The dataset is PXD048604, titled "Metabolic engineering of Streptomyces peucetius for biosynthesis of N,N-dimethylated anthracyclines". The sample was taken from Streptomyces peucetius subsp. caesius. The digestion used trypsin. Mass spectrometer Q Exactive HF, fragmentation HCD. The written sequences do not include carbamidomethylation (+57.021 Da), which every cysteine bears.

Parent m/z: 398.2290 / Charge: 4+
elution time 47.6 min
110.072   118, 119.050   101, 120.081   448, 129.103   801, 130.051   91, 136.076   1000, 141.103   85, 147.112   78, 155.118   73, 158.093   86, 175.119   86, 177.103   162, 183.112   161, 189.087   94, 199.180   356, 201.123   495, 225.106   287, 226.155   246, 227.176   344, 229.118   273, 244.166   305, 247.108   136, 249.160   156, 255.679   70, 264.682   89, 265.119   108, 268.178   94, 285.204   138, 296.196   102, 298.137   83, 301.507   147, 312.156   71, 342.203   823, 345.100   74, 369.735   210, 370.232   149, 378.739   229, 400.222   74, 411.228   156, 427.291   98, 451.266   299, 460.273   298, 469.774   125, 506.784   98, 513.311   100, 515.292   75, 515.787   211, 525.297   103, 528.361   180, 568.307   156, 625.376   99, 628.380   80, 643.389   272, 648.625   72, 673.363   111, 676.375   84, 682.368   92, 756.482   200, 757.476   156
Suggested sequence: ILDLSEYLDRKPK (confidence 0.99)
Modified residues: none
Molecular formula: C72H120N18O22
Monoisotopic mass: 1588.8825 Da
Precursor mass error: +2.8 ppm
Matched intensity: 66%
Backbone bonds with an ion: 9 of 12
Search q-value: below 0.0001
Explained peaks: 147.11 (y1), 244.17 (y2), 528.36 (y4), 264.68 (y4²⁺), 643.39 (y5), 756.48 (y6), 378.74 (y6²⁺), 460.27 (y7²⁺), 568.31 (y9²⁺), 682.37 (y11²⁺), 227.18 (b2), 342.20 (b3), 129.10 (y1-H2O), 226.16 (y2-H2O), 625.38 (y5-H2O), 369.74 (y6-H2O²⁺), 370.23 (y6-NH3²⁺), 451.27 (y7-H2O²⁺), 515.79 (y8-H2O²⁺), 673.36 (y11-H2O²⁺), 199.18 (a2), 183.11 (int. LS-H2O), 201.12 (int. LS), 229.12 (int. LD), 285.20 (int. RK), 136.08 (immonium Y)